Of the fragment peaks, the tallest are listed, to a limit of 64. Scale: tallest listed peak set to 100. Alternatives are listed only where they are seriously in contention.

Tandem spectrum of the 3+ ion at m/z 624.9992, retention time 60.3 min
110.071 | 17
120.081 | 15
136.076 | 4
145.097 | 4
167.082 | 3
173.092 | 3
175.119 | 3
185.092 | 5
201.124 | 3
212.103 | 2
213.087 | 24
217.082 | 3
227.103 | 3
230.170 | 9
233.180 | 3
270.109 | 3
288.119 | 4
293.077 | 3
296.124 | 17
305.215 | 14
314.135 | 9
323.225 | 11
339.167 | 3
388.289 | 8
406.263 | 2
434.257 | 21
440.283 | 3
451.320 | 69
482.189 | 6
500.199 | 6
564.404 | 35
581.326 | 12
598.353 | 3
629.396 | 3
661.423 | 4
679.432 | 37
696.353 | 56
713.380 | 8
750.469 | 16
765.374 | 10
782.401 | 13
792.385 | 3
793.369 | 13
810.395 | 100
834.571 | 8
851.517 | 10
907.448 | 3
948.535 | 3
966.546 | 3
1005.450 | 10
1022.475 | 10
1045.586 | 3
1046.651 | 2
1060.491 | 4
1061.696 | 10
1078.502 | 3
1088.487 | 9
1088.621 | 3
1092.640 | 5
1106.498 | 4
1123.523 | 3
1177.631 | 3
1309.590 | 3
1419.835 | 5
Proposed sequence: [TMTpro]-EFDNPDTADLK[TMTpro]
Match probability: 99%
Modifications: a TMTpro tag on the N-terminus and a TMTpro tag on K11
Formula: C70[13C]14H131N15[15N]4O28
Monoisotopic mass: 1871.9762 Da
Bonds covered: 10 of 10
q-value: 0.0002
Precursor neutral mass: 1871.976 Da
Residues the ladder does not order: none
Annotation: 120.081: imm(F), 145.097: int(TA-CO), 173.092: int(TA), 185.092: int(PD-CO), 212.103: int(NP), 213.087: int(PD), 217.082: int(DT), 270.109: int(DTA-H2O), 288.119: int(DTA), 296.124: int(PDT-H2O), 305.215: cleaved tag, 314.135: int(PDT), 406.263: a1, 434.257: b1, 451.320: y1, 500.199: int(PDTAD), 564.404: y2, 581.326: b2, 661.423: y3-H2O, 679.432: y3, 696.353: b3, 750.469: y4, 782.401: a4, 792.385: b4-H2O, 793.369: b4-NH3, 810.395: b4, 851.517: y5, 907.448: b5, 948.535: y6-H2O, 966.546: y6, 1005.450: b6-NH3, 1022.475: b6, 1045.586: y7-H2O, 1106.498: b7-NH3, 1123.523: b7, 1177.631: y8, 1309.590: b9

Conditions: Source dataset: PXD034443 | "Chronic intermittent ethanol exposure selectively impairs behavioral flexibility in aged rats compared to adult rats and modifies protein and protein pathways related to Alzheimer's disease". The sample was obtained from Rattus norvegicus. Sample conditions: material: hippocampus; time: young adult (8 weeks old at start); tmt mix: ethanol gavage and water gavage rats; fraction: 13. The proteins underwent trypsin digestion. The experiment used Q Exactive HF as its mass spectrometer.